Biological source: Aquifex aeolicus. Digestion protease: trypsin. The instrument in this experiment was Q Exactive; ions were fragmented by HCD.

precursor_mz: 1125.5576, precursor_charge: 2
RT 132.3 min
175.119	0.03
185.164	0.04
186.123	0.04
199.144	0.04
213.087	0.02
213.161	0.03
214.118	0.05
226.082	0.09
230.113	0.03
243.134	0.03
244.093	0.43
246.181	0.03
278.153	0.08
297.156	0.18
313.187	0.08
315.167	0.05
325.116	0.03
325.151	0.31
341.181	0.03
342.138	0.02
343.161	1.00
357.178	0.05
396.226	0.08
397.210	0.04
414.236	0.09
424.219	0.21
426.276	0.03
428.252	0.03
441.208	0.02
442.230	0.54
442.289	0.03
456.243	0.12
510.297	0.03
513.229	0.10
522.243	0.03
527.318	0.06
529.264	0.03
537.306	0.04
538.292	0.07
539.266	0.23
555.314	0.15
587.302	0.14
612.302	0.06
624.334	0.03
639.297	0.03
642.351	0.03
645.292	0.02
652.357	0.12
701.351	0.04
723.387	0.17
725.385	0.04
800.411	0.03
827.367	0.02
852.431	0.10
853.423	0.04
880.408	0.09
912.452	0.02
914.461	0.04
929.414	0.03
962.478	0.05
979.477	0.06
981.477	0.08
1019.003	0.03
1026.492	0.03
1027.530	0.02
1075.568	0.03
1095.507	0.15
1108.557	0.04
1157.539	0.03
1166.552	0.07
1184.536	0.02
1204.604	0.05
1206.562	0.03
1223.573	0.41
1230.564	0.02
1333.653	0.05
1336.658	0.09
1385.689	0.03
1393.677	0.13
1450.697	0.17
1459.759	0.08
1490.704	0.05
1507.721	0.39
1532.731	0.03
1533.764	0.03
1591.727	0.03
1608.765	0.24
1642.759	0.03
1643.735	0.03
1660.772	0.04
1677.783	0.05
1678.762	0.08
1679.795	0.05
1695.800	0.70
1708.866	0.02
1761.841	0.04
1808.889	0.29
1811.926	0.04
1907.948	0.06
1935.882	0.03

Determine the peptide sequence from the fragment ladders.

The precursor ion (m/z 1125.5576, charge 2+) has a neutral mass of 2249.101 Da.

The y series is read from the C-terminus and starts from water plus a proton (19.018):
y2 278.153: +259.135 = a gap that may be K + M (this step gives no order)
y4 539.266: +261.113 = a gap that may be F + N (this step gives no order)
y6 723.387: +184.121 = a gap that may be A + L/I (this step gives no order)
y7 852.431: +129.044 = E
y8 981.477: +129.046 = E
y9 1095.507: +114.030 = N
y10 1166.552: +71.045 = A
y11 1223.573: +57.021 = G
y12 1336.658: +113.085 = L/I
y13 1393.677: +57.019 = G
y14 1450.697: +57.020 = G
y15 1507.721: +57.024 = G
y16 1608.765: +101.044 = T
y17 1695.800: +87.035 = S
y18 1808.889: +113.089 = L/I
y19 1907.948: +99.059 = V
Intact peptide (MH+) less the final y ion: 342.16 = a gap, not read here

Reading from the N-terminal end, the b series starts at a proton (1.007):
b2 244.093: +243.086 = a gap that may be D + Q, or E + N, or G + W (this step gives no order)
b3 343.161: +99.068 = V
b4 442.230: +99.069 = V
b5 555.314: +113.084 = L/I
b6 642.351: +87.037 = S
b8 800.411: +158.060 = a gap that may be A + S, or G + T (this step gives no order)
b ion 914.461: +114.050 = a gap consistent with N, or G + G

Combined: <gap 243.086>VVLSTGGGLGANEE<gap 184.121><gap 261.113><gap 259.135>. These steps give only the mass of each gap. Leu and Ile weigh the same, so both are written L.

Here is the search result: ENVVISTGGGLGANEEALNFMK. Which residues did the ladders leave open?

- EN: calculated 243.086, observed 243.086
- AL: calculated 184.121, observed 184.121
- NF: calculated 261.111, observed 261.113
- MK: calculated 259.135, observed 259.135
Whole peptide: calculated 2249.100 Da, measured 2249.101.

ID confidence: confident
Fragment matches:
185.164  int. VI-CO
186.123  int. NV-CO
199.144  int. VV
213.161  int. VI
214.118  int. NV
226.082  b2-H2O
244.093  b2
278.153  y2
313.187  int. NVV
315.167  a3
325.151  b3-H2O
343.161  b3
414.236  a4
424.219  b4-H2O
442.230  b4
522.243  y4-NH3
527.318  a5
537.306  b5-H2O
538.292  b5-NH3
539.266  y4
555.314  b5
624.334  b6-H2O
642.351  b6
723.387  y6
725.385  b7-H2O
800.411  b8
852.431  y7
914.461  b10
981.477  y8
1095.507  y9
1166.552  y10
1223.573  y11
1336.658  y12
1393.677  y13
1450.697  y14
1490.704  y15-NH3
1507.721  y15
1591.727  y16-NH3
1608.765  y16
1677.783  y17-H2O
1678.762  y17-NH3
1695.800  y17
1808.889  y18
1907.948  y19